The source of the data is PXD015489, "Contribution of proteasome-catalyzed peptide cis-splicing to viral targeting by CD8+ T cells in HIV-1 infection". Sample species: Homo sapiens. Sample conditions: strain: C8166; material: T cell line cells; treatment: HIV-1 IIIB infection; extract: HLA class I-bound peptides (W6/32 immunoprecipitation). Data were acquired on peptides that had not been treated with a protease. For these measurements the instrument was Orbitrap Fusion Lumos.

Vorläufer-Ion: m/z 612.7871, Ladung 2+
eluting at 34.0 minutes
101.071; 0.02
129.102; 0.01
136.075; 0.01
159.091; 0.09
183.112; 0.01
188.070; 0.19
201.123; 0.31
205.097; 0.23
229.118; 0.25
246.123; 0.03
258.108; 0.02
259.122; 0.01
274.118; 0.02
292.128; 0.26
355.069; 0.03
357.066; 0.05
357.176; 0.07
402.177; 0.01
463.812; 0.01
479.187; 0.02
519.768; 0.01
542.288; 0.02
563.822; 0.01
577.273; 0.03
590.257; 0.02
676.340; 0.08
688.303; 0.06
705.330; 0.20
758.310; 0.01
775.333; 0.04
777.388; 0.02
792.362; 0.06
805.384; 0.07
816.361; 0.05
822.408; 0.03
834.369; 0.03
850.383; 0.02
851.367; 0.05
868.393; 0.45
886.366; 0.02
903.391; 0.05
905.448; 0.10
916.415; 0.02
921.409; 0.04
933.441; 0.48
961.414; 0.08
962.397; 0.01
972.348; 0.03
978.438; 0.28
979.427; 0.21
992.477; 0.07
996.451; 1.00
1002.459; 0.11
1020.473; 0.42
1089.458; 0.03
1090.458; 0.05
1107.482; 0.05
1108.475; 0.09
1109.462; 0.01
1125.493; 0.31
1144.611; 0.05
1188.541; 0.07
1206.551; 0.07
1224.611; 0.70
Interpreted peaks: 205.097 y1 +W, 292.128 y2 +S, 705.330 y5 +REQ, 868.393 y6 +Y, 996.451 y7 +Q, 1125.493 y8 +E, 229.118 b2 +VE, 357.176 b3 +Q, 676.340 b5 +YR, 805.384 b6 +E, 933.441 b7 +Q, 1020.473 b8 +S, 274.118 y2-H2O, 402.177 y3-H2O, 688.303 y5-NH3, 850.383 y6-H2O, 851.367 y6-NH3, 978.438 y7-H2O, 979.427 y7-NH3, 1107.482 y8-H2O, 1108.475 y8-NH3, 916.415 b7-NH3, 1002.459 b8-H2O, 201.123 a2, 777.388 a6, 905.448 a7, 992.477 a8, 258.108 int. EQ, 577.273 int. EQYR, 101.071 Q immonium, 136.075 Y immonium, 159.091 W immonium
Peptide matches: {"VEQYREQSW": "99%"}
Molecular formula: C54H77N15O18 | Protein match: DnaJ homolog subfamily C member 21 (DNAJC21, Q5F1R6) | Species: Homo sapiens | Neutral mass: 1223.560 Da | Stretches of unproven order: none